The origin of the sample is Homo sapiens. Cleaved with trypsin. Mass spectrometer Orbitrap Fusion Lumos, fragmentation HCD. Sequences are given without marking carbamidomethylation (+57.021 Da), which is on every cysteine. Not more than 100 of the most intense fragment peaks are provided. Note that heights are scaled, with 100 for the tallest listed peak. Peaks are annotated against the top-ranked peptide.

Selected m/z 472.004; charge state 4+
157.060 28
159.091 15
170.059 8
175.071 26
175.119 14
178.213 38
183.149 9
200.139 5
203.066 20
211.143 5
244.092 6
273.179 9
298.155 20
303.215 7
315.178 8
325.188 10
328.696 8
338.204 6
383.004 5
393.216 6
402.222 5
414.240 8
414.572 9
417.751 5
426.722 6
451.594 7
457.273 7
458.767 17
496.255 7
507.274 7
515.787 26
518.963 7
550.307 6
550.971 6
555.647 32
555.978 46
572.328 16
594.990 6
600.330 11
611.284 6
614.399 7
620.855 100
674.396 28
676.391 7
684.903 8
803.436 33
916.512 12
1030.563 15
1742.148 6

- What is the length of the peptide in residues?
  14 residues.

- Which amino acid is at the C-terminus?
  The residue is arginine (R).

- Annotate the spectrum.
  [(175.119, "y1"), (303.215, "y2"), (273.179, "y3²⁺"), (674.396, "y4"), (803.436, "y5"), (402.222, "y5²⁺"), (916.512, "y6"), (458.767, "y6²⁺"), (1030.563, "y7"), (515.787, "y7²⁺"), (572.328, "y8²⁺"), (620.855, "y9²⁺"), (414.240, "y9³⁺"), (684.903, "y10²⁺"), (518.963, "y11³⁺"), (203.066, "b2"), (328.696, "y4-H2O²⁺"), (393.216, "y5-H2O²⁺"), (507.274, "y7-NH3²⁺"), (676.391, "y10-NH3²⁺"), (175.071, "a2"), (183.149, "PL-CO internal"), (211.143, "PL internal"), (244.092, "DQ internal"), (325.188, "PLN internal"), (159.091, "W immonium"), (414.572, "y9³⁺+i")]

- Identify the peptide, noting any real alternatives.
  - SDQWKPLNLEEK(gg)KR | 95%

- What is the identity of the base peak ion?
  m/z 620.855 is assigned as y9²⁺, that is, the last 9 residues (PLNLEEKKR), charge 2+.

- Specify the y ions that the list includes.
  y1, y2, y3, y4, y5, y6, y7, y8, y9, y10 and y11.

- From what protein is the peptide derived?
  Eukaryotic translation initiation factor 4 gamma 1 (EIF4G1, Q04637), residues 598 to 611.